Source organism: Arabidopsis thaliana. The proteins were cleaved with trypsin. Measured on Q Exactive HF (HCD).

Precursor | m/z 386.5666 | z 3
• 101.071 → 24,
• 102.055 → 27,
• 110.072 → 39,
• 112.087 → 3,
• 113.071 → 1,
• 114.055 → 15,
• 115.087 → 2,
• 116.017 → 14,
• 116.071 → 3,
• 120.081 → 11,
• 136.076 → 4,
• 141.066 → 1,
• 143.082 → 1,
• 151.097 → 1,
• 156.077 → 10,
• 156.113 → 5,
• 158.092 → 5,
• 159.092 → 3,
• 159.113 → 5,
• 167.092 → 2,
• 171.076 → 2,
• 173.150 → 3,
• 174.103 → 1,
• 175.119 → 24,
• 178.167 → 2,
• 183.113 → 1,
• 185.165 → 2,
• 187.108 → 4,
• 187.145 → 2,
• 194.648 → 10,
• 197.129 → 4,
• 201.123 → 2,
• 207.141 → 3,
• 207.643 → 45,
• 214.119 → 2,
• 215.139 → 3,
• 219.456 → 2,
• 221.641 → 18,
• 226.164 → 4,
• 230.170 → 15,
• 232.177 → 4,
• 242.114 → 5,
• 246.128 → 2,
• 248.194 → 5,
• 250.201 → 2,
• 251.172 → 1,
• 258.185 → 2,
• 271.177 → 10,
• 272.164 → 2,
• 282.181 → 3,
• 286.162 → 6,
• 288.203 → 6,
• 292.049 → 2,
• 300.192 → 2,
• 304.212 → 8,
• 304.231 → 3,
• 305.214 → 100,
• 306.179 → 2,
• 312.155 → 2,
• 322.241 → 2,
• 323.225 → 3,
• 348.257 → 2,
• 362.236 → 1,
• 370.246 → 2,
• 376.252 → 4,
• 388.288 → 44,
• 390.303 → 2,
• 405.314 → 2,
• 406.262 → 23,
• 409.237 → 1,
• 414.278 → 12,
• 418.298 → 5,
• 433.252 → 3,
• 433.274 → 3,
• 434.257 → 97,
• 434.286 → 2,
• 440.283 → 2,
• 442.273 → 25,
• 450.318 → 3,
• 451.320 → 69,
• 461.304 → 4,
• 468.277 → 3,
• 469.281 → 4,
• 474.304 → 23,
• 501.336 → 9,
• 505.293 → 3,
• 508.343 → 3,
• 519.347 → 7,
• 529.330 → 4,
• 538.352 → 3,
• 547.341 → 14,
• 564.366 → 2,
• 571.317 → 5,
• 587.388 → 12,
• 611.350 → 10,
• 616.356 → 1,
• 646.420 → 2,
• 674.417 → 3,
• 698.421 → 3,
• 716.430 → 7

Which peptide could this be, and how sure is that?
{"[+304.2071]-HELSVLR": "85%"}

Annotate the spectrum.
175.119 y1; 288.203 y2; 474.304 y4; 587.388 y5; 716.430 y6; 442.273 b1; 221.641 b1²⁺; 571.317 b2; 286.162 b2²⁺; 158.092 y1-NH3; 271.177 y2-NH3; 370.246 y3-NH3; 698.421 y6-H2O; 414.278 a1; 282.181 int(LSV-H2O); 300.192 int(LSV); 102.055 imm. E; 110.072 imm. H; 112.087 imm. R-NH3; 305.214 cleaved tag

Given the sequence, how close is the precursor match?
Expected m/z 386.5702; deviation -9.4 ppm.

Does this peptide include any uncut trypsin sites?
Missed cleavages: none.

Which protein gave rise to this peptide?
Polyadenylate-binding protein-interacting protein 7 (CID7, O64843), residues 501 to 507 (not unique: other genes encoding it, 3).

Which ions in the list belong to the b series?
b1 and b2.